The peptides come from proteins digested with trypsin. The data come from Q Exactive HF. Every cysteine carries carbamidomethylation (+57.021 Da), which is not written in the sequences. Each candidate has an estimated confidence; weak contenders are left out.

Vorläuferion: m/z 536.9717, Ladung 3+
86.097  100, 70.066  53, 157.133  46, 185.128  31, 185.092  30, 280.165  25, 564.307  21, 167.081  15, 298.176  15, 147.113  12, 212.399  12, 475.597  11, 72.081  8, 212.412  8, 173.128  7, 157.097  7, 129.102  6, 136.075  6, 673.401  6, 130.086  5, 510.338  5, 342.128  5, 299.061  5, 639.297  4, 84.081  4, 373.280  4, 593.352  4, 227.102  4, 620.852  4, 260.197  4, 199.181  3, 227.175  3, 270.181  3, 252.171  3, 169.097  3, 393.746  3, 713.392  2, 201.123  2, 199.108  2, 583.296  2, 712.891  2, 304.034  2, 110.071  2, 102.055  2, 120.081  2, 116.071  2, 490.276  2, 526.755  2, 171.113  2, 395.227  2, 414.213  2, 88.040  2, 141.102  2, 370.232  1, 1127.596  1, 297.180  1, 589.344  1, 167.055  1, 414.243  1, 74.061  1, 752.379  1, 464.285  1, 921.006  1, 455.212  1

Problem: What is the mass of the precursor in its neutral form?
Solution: The expression (m/z − 1.00728) × 3 evaluates to 1607.893 Da.

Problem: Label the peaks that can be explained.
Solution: 70.07 [imm(P)]; 74.06 [y1(2+)]; 84.08 [imm(K-17)]; 86.10 [imm(L/I)]; 88.04 [imm(D)]; 102.06 [imm(E)]; 110.07 [imm(H)]; 129.10 [y1-18]; 130.09 [y1-17]; 136.08 [imm(Y)]; 141.10 [int. AP-28]; 147.11 [y1]; 157.10 [int. PS-28]; 157.13 [a2]; 167.08 [int. PS-18]; 169.10 [int. AP]; 173.13 [int. SI-28]; 185.09 [int. PS]; 185.13 [b2]; 199.11 [int. PE-28]; 199.18 [int. LI-28]; 201.12 [int. SI]; 227.10 [int. PE]; 227.18 [int. LI]; 260.20 [y2]; 280.17 [int. PSI-18]; 298.18 [int. PSI]; 342.13 [int. PED]; 373.28 [y3]; 393.75 [y6(2+)]; 395.23 [int. PSIP]; 414.21 [int. LYH]; 455.21 [int. IPED]; 464.29 [b5-18]; 475.60 [y12(3+)]; 510.34 [y4]; 564.31 [y9(2+)]; 620.85 [y10(2+)]; 639.30 [int. PSIPED]; 673.40 [y5]; 712.89 [y12(2+)]; 713.39 [y12(2+) iso1]; 1127.60 [y9]

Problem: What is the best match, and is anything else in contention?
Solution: LAPSIPEDLYHLIK (confidence 99%)